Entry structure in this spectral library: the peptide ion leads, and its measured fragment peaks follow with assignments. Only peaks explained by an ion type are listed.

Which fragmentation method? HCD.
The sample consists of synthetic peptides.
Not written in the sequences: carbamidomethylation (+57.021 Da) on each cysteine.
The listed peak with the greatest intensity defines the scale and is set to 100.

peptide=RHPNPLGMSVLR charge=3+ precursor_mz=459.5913
peak_mz:110.072; RelativeIntensity:5; id:imm. H
peak_mz:175.119; RelativeIntensity:13; id:y1
peak_mz:183.149; RelativeIntensity:15; id:internal-PL-CO
peak_mz:184.108; RelativeIntensity:3; id:internal-PN-CO
peak_mz:211.144; RelativeIntensity:3; id:internal-PL
peak_mz:212.103; RelativeIntensity:9; id:internal-PN
peak_mz:253.135; RelativeIntensity:69; id:b4 2+
peak_mz:266.172; RelativeIntensity:4; id:a2
peak_mz:271.177; RelativeIntensity:4; id:y2-NH3
peak_mz:277.140; RelativeIntensity:4; id:b2-NH3
peak_mz:288.202; RelativeIntensity:4; id:y2
peak_mz:294.167; RelativeIntensity:25; id:b2
peak_mz:301.661; RelativeIntensity:30; id:b5 2+
peak_mz:309.155; RelativeIntensity:3; id:internal-PNP
peak_mz:349.690; RelativeIntensity:2; id:b6-NH3 2+
peak_mz:386.715; RelativeIntensity:3; id:b7 2+
peak_mz:387.268; RelativeIntensity:3; id:y3
peak_mz:436.754; RelativeIntensity:5; id:y8 2+
peak_mz:474.303; RelativeIntensity:16; id:y4
peak_mz:477.267; RelativeIntensity:7; id:a4
peak_mz:487.247; RelativeIntensity:2; id:b4-H2O
peak_mz:488.237; RelativeIntensity:4; id:b4-NH3
peak_mz:505.263; RelativeIntensity:79; id:b4
peak_mz:605.345; RelativeIntensity:10; id:y5
peak_mz:644.355; RelativeIntensity:3; id:y6-H2O
peak_mz:645.340; RelativeIntensity:3; id:y6-NH3
peak_mz:662.365; RelativeIntensity:100; id:y6
peak_mz:772.423; RelativeIntensity:4; id:b7
peak_mz:775.450; RelativeIntensity:15; id:y7
peak_mz:872.503; RelativeIntensity:20; id:y8
Estimated probability: 0.99